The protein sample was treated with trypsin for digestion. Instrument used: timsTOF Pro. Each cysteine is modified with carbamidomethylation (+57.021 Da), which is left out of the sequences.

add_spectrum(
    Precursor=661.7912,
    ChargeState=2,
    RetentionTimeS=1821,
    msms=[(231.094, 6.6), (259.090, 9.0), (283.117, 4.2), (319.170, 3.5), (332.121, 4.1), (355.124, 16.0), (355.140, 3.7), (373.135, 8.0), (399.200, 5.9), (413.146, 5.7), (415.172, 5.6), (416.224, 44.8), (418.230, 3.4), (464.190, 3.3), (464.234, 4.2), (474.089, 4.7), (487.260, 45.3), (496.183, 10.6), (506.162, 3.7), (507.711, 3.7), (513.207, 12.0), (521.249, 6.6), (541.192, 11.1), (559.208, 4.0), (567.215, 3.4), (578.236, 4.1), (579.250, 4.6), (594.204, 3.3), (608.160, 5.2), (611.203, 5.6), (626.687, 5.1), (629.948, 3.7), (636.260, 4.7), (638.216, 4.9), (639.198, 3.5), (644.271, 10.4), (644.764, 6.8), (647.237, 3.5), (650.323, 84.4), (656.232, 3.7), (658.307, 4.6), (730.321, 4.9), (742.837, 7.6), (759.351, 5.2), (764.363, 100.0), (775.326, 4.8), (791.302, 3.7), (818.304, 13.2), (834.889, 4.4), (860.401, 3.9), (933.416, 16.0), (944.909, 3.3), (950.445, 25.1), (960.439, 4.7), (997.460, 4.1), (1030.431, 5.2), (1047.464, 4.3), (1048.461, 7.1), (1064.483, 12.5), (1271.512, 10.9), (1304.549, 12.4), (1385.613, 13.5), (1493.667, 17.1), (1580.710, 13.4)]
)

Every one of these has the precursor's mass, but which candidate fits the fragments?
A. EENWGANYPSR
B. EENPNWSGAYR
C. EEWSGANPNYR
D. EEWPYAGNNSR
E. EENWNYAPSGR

Candidate E.

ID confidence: 99%
Peak annotations:
231.094 a2
259.090 b2
319.170 y3
355.124 b3-H2O
373.135 b3
399.200 y4-NH3
415.172 NWN internal
416.224 y4
464.190 WNY internal
487.260 y5
541.192 b4-H2O
559.208 b4
578.236 NWNY internal
650.323 y6
656.232 b5-NH3
764.363 y7
818.304 b6-H2O
933.416 y8-NH3
950.445 y8
1047.464 y9-NH3
1064.483 y9